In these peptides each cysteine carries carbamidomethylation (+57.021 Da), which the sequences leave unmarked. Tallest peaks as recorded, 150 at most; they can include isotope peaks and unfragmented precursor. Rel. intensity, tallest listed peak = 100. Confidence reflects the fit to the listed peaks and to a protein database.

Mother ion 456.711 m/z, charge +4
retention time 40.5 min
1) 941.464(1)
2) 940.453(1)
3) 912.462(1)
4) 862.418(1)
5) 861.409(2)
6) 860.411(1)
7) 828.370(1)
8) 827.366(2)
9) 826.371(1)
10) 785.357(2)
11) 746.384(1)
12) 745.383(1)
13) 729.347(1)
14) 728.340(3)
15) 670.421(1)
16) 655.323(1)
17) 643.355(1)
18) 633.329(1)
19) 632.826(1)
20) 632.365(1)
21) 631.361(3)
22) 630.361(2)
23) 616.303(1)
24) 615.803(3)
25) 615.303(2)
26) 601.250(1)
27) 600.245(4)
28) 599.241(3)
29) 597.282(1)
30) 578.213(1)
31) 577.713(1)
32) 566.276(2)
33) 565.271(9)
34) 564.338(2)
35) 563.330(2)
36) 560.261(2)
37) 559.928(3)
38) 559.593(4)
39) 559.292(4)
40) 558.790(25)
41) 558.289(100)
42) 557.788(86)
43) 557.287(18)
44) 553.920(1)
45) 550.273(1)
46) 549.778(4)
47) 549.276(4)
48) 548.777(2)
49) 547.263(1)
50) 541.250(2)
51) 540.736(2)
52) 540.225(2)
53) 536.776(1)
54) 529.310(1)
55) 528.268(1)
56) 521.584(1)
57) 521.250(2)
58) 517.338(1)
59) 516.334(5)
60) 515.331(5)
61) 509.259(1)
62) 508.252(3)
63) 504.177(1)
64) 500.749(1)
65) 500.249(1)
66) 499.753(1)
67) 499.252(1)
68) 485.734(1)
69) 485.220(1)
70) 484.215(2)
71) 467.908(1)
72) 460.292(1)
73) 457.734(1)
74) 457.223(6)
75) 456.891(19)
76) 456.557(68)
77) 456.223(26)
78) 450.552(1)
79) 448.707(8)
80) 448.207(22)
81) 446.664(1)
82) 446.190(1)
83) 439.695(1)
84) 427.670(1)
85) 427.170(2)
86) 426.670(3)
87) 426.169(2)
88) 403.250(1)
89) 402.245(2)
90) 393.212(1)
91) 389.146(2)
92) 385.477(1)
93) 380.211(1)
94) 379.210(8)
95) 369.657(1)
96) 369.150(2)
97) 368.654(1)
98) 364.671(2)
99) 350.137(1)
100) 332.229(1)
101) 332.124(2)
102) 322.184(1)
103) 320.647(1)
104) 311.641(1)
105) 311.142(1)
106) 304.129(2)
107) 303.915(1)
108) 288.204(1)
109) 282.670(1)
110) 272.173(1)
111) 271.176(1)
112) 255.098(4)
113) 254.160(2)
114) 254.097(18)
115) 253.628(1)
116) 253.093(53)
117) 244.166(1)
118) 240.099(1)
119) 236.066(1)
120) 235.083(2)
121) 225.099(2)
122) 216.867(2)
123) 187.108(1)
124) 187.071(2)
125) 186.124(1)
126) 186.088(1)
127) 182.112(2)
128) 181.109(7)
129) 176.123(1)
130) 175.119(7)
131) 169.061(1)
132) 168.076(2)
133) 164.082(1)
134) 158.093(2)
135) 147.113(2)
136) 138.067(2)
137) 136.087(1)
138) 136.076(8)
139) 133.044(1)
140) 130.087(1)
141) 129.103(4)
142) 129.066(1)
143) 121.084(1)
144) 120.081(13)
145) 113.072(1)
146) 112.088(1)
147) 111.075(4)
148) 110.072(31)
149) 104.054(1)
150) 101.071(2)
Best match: FDCHYCRDPLQGKK, good, 90%
PTMs: only the fixed ones
Formula: C78H118N24O23S2
Calculated mass: 1822.8243 Da
Explained intensity: 12%
Bond coverage: 8 of 13
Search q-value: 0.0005
Protein: Four and a half LIM domains protein 1 (Fhl1, P97447)
Residues: 5-18
Protein's organism: Mus musculus
Fragment matches:
mz,ion
101.07,Imm-Q
110.07,Imm-H
111.08,Imm-H+i
112.09,Imm-R-NH3
120.08,Imm-F
121.08,Imm-F+i
129.10,y1-H2O
130.09,y1-NH3
133.04,Imm-C(cam)
136.08,Imm-Y
147.11,y1
332.23,y3
385.48,b8³⁺
460.29,y4
467.91,y11³⁺
521.25,y12³⁺
521.58,y12³⁺+i
559.59,y13³⁺
559.93,y13³⁺+i
560.26,y13³⁺+2i
577.71,b8²⁺
578.21,b8²⁺+i
632.83,y10²⁺
633.33,y10²⁺+i
670.42,y6
Apparently also in the isolation window: HDPRDDDLNLR, charge 3, m/z 455.89; its peaks: y1 175.12, b2 253.09, y2 288.20, y3 402.25, y4 515.33, y5 630.36, y6 745.38, y7 860.41

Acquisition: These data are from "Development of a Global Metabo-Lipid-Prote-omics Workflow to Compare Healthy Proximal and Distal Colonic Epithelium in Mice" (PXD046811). This one is from Mus musculus. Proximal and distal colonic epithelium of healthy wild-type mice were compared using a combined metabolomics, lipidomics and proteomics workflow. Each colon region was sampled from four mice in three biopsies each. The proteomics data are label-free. Experimental condition: genotype: wild type; health: healthy. Digestion was done with trypsin. Fragmentation was carried out by HCD, with Q Exactive HF-X as the instrument.